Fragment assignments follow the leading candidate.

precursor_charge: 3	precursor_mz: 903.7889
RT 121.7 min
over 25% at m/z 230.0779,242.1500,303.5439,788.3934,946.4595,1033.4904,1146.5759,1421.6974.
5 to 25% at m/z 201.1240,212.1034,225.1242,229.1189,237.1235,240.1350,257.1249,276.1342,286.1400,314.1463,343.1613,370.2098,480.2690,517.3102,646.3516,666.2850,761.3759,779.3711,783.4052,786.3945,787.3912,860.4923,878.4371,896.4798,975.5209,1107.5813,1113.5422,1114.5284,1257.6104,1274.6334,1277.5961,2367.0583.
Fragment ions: y(4) at 517.3102, y(5) at 646.3516, y(6) at 761.3759, y(8) at 946.4595, y(9) at 1033.4904, y(10) at 1146.5759, y(11) at 1274.6334, y(12) at 1421.6974, b(2) at 242.1500, b(3) at 370.2098, b(7) at 783.4052, b(8) at 896.4798, y(11)-NH3 at 1257.6104, b(2)-NH3 at 225.1242, b(10)-H2O at 1107.5813, internal IS at 201.1240, internal LD at 229.1189, internal QQ at 257.1249, internal FQ at 276.1342, internal GLD at 286.1400, internal QQG at 314.1463
Interpretation: IQQQGLDLQTYFQISGQDETQLR, probability 0.99
PTMs: none
Formula: C117H185N33O41
Species: Staphylococcus aureus
Order not fixed by the main ion series: I1-Q2, Q4-D7, Q9-Y11, G16-Q17, T20-R23

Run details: Taxon: Staphylococcus aureus. The study asks how a phage-resistant clinical Staphylococcus aureus strain of sequence type 239 responds to infection with a Herelleviridae phage. Exponential cultures were either infected with phage vB_SauM-515A1 at MOI 10 or left uninfected for 30 min, in three biological replicates, and analysed by proteomics alongside transcriptomics. Experimental condition: strain: SA191REV (sequence type 239); material: cells; medium: LB. The peptides come from proteins digested with trypsin. Note that the instrument was Q Exactive HF.